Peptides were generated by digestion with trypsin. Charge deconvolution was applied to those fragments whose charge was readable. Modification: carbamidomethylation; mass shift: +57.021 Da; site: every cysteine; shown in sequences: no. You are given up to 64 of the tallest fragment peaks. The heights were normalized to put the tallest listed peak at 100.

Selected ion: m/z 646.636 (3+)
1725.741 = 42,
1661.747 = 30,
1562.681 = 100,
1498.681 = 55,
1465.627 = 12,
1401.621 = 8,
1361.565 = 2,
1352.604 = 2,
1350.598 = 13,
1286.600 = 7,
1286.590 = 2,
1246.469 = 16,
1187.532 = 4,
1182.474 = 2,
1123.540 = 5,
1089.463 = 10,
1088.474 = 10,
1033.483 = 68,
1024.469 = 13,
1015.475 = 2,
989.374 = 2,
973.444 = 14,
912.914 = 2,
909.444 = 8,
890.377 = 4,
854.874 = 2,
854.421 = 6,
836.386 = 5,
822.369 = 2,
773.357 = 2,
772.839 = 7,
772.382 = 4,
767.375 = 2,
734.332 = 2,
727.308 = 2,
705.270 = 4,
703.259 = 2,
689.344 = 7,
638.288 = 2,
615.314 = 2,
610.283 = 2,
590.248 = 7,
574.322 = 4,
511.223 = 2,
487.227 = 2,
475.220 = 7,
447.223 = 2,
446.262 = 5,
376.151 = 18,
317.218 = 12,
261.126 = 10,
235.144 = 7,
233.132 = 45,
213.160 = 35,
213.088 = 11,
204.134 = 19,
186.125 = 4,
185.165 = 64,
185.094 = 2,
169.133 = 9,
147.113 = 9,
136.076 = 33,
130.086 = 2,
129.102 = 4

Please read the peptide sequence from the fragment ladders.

The neutral mass is 1936.886 Da for the 3+ precursor at m/z 646.636.

y series, C-terminal residue first, counted from water plus a proton (19.018):
y1 147.113: +128.095 = K
y2 204.134: +57.021 = G
y3 317.218: +113.084 = L/I
y4 446.262: +129.044 = E
y5 574.322: +128.060 = Q
y6 689.344: +115.022 = D
y7 836.386: +147.042 = M(+15.99)
y8 973.444: +137.058 = H
y9 1088.474: +115.030 = D
y10 1187.532: +99.058 = V
y11 1350.598: +163.066 = Y
y12 1465.627: +115.029 = D
y13 1562.681: +97.054 = P
y14 1725.741: +163.060 = Y
Remainder from the last y ion to MH+: 212.15 = a gap consistent with L/I + V

That gives [212.15 Da]YPDYVDHM(ox)DQELGK; these steps do not settle the rest. Any L could be I.

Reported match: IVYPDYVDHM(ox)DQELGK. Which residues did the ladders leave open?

- IV: calculated 212.152, observed 212.15
Whole peptide: calculated 1936.888 Da, measured 1936.886.

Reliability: high, 99%
Fragment assignments:
m/z 1562.681: y13
m/z 185.165: a2
m/z 1498.681: y13-CH4SO
m/z 1725.741: y14
m/z 213.160: b2
m/z 136.076: imm. Y
m/z 1661.747: y14-CH4SO
m/z 204.134: y2
m/z 376.151: internal YPD
m/z 973.444: y8
m/z 1024.469: y9-CH4SO
m/z 1350.598: y11
m/z 317.218: y3
m/z 1465.627: y12
m/z 213.088: internal PD
m/z 261.126: internal YP
m/z 1088.474: y9
m/z 147.113: y1
m/z 1401.621: y12-CH4SO
m/z 909.444: y8-CH4SO
m/z 590.248: internal PDYVD
m/z 1286.600: y11-CH4SO
m/z 689.344: y6
m/z 475.220: internal VYPD
m/z 772.839: y13-H2O²⁺
m/z 1123.540: y10-CH4SO
m/z 446.262: y4
m/z 836.386: y7
m/z 129.102: y1-H2O
m/z 1187.532: y10
m/z 574.322: y5
m/z 772.382: y7-CH4SO
m/z 186.125: y2-H2O
m/z 130.086: y1-NH3
m/z 487.227: y8²⁺
m/z 854.874: y14-NH3²⁺
m/z 912.914: y15²⁺
m/z 727.308: internal PDYVDH
m/z 185.094: internal PD-CO